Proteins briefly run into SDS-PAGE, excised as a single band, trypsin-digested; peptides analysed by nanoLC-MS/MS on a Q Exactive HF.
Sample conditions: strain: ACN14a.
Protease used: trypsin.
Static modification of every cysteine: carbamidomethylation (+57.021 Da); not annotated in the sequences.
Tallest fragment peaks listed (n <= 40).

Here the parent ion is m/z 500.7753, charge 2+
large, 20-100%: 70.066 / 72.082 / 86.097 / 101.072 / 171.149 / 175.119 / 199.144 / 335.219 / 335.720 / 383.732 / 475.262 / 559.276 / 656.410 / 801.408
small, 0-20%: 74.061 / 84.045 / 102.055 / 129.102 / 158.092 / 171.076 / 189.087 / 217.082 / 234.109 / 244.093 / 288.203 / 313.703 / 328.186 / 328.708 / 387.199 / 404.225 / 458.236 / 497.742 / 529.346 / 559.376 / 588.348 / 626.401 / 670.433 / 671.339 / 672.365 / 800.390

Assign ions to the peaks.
{"175.119": "y1 +R", "288.203": "y2 +L", "656.410": "y6", "328.708": "y6++", "217.082": "b2 +TD", "158.092": "y1-NH3", "383.732": "y7-H2O++", "74.061": "a1", "189.087": "a2", "70.066": "immonium P", "84.045": "immonium Q-NH3", "86.097": "immonium L/I", "101.072": "immonium Q"}

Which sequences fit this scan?
TDQPGTLLR, 0.99

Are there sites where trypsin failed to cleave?
Count: 0.

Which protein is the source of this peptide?
Type I-E CRISPR-associated protein Cas5/CasD (FRAAL0456, Q0RTG7), residues 68 to 76.

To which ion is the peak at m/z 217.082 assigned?
The ion at m/z 217.082 is b2, corresponding to the first 2 residues (TD), charge 1+.

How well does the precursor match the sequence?
Theory gives m/z 500.7747; the error is then +1.1 ppm.